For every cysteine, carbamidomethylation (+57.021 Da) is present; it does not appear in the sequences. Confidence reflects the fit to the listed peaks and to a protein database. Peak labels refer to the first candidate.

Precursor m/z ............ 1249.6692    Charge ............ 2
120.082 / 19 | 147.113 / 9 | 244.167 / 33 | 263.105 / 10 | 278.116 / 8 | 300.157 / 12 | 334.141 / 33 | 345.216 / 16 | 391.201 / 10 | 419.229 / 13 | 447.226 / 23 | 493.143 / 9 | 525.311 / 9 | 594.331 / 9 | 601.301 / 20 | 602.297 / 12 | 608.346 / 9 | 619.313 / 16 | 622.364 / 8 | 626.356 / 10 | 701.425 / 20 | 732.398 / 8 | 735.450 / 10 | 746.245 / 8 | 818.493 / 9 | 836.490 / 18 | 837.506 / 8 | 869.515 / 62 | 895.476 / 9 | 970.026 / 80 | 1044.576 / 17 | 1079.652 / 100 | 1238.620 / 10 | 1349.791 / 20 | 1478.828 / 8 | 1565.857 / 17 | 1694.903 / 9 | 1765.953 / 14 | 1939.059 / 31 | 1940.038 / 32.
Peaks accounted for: 147.113 [y1 +K]; 701.425 [y7]; 1044.576 [y11]; 1939.059 [y21]; 970.026 [y21^2]; 263.105 [b2 +FD]; 334.141 [b3 +A]; 447.226 [b4 +I]; 419.229 [a4]; 300.157 [int(DAI)]; 120.082 [Imm-F]
Assignment: FDAILPPGTGAIMAVGASQPSVVATK (90%)
Modifications: none; Formula: C112H184N28O34S; Monoisotopic mass: 2497.3250 Da; Intensity explained: 34%; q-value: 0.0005; Stretches of unproven order: F1-D2, P6-V15, G16-Q19, P20-T25
Further peaks fit a co-eluting peptide: ELVNYLAESEGGGVPLPSGGILTPK [z=2] - 244.167 [y2]; 345.216 [y3]; 619.313 [b5]; 732.398 [b6]; 869.515 [y9]; 1079.652 [y11]; 1349.791 [y15]; 1478.828 [y16]; 1565.857 [y17]; 1694.903 [y18]; 1765.953 [y19]

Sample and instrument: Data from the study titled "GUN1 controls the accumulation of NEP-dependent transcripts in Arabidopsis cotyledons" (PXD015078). Sample source (organism): Arabidopsis thaliana. Conditions of this sample: strain: Col-0; genotype: wild type; material: seedlings (cotyledons); treatment: none (no lincomycin); time: 6 days after sowing; extract: soluble protein fraction. Proteolysis was carried out with trypsin. MS instrument: Q Exactive.